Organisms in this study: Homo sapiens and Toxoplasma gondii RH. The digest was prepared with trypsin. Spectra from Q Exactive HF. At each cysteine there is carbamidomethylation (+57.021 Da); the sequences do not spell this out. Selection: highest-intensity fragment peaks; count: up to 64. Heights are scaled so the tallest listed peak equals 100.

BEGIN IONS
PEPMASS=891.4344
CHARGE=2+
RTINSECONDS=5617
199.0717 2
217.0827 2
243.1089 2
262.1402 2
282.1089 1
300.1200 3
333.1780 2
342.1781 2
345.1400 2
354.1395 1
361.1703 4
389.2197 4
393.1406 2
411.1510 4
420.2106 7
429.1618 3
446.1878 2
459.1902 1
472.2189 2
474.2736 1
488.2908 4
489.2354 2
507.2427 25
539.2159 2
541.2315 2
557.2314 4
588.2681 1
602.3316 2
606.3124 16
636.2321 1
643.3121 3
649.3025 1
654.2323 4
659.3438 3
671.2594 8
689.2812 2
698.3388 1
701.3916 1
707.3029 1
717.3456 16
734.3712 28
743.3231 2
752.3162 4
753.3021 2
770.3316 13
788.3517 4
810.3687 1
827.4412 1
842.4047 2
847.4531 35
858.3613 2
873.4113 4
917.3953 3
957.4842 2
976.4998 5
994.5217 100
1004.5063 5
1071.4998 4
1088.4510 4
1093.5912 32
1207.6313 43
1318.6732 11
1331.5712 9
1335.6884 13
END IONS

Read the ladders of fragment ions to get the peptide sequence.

The precursor appears at m/z 891.4344 with charge 2+; its neutral mass is 1780.854 Da.

y ions: C-terminus first, starting mass water plus a proton (19.018):
y2 262.1402: +243.1224 = possibly D + K, or R + S (order not shown)
y3 333.1780: +71.0378 = A
y4 420.2106: +87.0326 = S
y5 507.2427: +87.0321 = S
y6 606.3124: +99.0697 = V
y7 734.3712: +128.0588 = Q
y8 847.4531: +113.0819 = L/I
y9 994.5217: +147.0686 = F
y10 1093.5912: +99.0695 = V
y11 1207.6313: +114.0401 = N
y12 1335.6884: +128.0571 = Q
Difference between MH+ and the last y ion: 446.17 = an unresolved gap

The b ladder begins at 1.007 (a proton) and is read from the N-terminus:
b ion 689.2812: +688.2739 = an unresolved gap
b ion 788.3517: +99.0705 = V

The steps fix (446.17 Da)QNVFLQVSSA(243.1224 Da), where a mass stands for residues that they leave open. Mass does not tell L from I, so L stands for either.

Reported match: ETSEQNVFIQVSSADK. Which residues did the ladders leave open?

Gap 446.17 -> ETSE (446.165)
Gap 243.1224 -> DK (243.122)
Peptide mass: 1780.848 Da (calculated).

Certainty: good, 95%
Interpreted peaks:
mz,ion
199.0717,internal SE-H2O
217.0827,internal SE
243.1089,internal QN
262.1402,y2
300.1200,b3-H2O
333.1780,y3
342.1781,internal QNV
345.1400,internal SEQ
389.2197,internal FIQ
420.2106,y4
429.1618,b4-H2O
446.1878,internal TSEQ
474.2736,internal NVFI
488.2908,internal VFIQ
489.2354,y5-H2O
507.2427,y5
606.3124,y6
659.3438,y12-H2O 2+
671.2594,b6-H2O
689.2812,b6
717.3456,y7-NH3
734.3712,y7
770.3316,b7-H2O
788.3517,b7
847.4531,y8
917.3953,b8-H2O
994.5217,y9
1093.5912,y10
1207.6313,y11
1318.6732,y12-NH3
1335.6884,y12